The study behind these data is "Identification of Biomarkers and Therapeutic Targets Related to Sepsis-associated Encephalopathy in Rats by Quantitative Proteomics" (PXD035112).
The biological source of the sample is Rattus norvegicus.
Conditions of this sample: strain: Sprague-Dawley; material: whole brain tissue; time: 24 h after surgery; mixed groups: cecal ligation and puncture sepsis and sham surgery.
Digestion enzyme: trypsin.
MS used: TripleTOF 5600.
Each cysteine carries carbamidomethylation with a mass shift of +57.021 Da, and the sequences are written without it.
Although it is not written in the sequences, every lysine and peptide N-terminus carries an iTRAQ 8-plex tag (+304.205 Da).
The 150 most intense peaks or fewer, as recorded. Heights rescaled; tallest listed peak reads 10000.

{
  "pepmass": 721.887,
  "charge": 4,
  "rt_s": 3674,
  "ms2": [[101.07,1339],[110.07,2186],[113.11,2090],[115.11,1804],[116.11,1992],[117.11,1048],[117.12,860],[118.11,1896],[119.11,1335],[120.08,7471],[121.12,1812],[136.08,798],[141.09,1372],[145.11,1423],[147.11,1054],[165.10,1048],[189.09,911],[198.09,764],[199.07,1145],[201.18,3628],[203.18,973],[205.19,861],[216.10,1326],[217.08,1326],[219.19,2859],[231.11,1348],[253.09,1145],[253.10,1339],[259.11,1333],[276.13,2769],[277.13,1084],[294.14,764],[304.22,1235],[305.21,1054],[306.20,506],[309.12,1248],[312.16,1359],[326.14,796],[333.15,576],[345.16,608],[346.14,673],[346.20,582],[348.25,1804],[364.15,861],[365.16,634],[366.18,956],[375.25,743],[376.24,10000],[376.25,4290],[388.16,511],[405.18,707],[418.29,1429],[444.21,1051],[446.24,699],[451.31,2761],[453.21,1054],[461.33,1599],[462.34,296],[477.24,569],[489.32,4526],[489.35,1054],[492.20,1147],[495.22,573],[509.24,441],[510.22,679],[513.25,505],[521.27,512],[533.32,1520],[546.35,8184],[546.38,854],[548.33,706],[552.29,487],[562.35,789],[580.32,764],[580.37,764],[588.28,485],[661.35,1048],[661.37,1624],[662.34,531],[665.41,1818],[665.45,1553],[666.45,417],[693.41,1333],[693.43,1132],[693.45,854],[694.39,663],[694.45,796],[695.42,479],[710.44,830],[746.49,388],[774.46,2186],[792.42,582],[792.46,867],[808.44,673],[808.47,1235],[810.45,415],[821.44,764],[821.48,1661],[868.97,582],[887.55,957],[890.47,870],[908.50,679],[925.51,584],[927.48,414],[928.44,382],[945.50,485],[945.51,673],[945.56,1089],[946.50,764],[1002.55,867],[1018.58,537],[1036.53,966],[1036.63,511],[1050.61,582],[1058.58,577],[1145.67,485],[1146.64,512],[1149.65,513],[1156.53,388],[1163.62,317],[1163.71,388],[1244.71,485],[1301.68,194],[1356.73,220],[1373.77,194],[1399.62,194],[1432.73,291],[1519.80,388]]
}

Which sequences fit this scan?
AIGFQSQLSEFQVSLHDLEK [99%]

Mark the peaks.
y1 +K (451.31) | y2 +E (580.37) | y3 +L (693.45) | y4 +D (808.47) | y5 +H (945.51) | y8 +VSL (1244.71) | b1 +A (376.25) | b2 +I (489.32) | b3 +G (546.35) | b4 +F (693.43) | b5 +Q (821.48) | b6 +S (908.50) | b8 +QL (1149.65) | y2-H2O (562.35) | b7-H2O (1018.58) | a1 (348.25) | a2 (461.33) | internal-GFQ (333.15) | internal-IGFQ (446.24) | internal-SLHD (453.21) | Imm-H (110.07) | reporter (113.11) | reporter (115.11) | reporter (116.11) | reporter (117.11) | reporter (117.12) | reporter (118.11) | reporter (119.11) | reporter (121.12) | a2 13C (462.34)

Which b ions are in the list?
b1, b2, b3, b4, b5, b6 and b8.

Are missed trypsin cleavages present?
Zero.

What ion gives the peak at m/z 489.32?
m/z 489.32 corresponds to b2, i.e. the first 2 residues (AI), charge 1+.

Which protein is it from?
Exo/endonuclease G (Exog, A0ABK0LY75), residues 330 to 349 (other genes whose proteins hold it: 1).